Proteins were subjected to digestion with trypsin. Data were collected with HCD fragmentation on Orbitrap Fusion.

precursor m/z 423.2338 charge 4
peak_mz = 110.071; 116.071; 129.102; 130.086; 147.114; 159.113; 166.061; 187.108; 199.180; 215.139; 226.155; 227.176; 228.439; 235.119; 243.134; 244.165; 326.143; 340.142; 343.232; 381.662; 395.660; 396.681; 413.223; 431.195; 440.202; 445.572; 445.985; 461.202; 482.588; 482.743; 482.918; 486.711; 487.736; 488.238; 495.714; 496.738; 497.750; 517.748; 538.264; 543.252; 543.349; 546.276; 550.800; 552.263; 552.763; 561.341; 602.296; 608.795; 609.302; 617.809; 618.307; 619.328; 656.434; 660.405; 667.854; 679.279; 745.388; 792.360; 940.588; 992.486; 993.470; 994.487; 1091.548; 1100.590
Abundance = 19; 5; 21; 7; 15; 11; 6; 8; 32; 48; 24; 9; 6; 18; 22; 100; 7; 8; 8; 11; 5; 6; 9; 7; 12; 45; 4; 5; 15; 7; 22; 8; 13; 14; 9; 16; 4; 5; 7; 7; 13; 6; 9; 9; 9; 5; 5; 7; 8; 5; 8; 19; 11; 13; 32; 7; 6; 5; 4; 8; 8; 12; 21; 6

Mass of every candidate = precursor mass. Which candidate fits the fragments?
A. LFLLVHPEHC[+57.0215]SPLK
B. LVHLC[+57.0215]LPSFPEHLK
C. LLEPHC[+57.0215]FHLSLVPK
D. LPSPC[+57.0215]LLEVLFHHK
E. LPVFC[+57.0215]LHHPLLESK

Candidate C. The counts of b and y ions that match are 3 for A, 1 for B, 15 for C, 1 for D and 1 for E.

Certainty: 99%
Peak identities:
244.165	y2+
215.139	internal-LE-CO
445.572	y11+++
667.854	y11++
199.180	a2+
226.155	y2-H2O+
482.918	b12+++
243.134	internal-LE
129.102	y1-H2O+
619.328	y10++
110.071	immonium H
235.119	internal-PH
147.114	y1+
543.349	y5+
656.434	y6+
413.223	y10+++
550.800	y9++
227.176	b2+
343.232	y3+
609.302	b10-H2O++ iso1
130.086	y1-NH3+
679.279	internal-PHC[+57.0215]FH
608.795	b10-H2O++
1100.590	y9+
517.748	b8++
792.360	internal-PHC[+57.0215]FHL
617.809	b10++